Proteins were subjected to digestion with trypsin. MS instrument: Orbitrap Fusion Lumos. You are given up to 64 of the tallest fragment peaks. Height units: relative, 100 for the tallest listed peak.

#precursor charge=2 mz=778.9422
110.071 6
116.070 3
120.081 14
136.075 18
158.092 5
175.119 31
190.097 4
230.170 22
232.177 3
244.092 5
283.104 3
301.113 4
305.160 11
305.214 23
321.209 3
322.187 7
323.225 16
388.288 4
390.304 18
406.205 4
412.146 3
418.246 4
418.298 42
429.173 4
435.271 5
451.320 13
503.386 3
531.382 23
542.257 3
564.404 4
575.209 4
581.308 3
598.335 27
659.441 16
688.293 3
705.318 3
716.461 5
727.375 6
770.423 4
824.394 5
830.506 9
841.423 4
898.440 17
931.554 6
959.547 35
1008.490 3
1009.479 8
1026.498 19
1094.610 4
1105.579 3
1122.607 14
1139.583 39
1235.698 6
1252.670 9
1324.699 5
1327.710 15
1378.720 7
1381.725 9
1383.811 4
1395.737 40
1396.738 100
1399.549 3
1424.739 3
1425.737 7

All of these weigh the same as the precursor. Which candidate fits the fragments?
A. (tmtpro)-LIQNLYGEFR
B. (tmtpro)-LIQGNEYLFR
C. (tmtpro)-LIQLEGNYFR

Answer: B
How many b and y ions match? 9 for A, 17 for B and 9 for C.

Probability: 99%
Fragment assignments: 120.08 = immonium F, 136.08 = immonium Y, 158.09 = y1-NH3, 175.12 = y1, 244.09 = internal NE, 283.10 = internal GNE-H2O, 301.11 = internal GNE, 305.16 = y2-NH3, 305.21 = whole tag, 322.19 = y2, 390.30 = a1, 418.25 = y3-NH3, 418.30 = b1, 429.17 = internal QGNE, 435.27 = y3, 503.39 = a2, 531.38 = b2, 581.31 = y4-NH3, 598.34 = y4, 659.44 = b3, 716.46 = b4, 727.38 = y5, 770.42 = precursor-NH3^2, 824.39 = y6-NH3, 830.51 = b5, 841.42 = y6, 898.44 = y7, 931.55 = a6, 959.55 = b6, 1008.49 = y8-H2O, 1009.48 = y8-NH3, 1026.50 = y8, 1094.61 = a7, 1105.58 = b7-NH3, 1122.61 = b7, 1139.58 = y9, 1235.70 = b8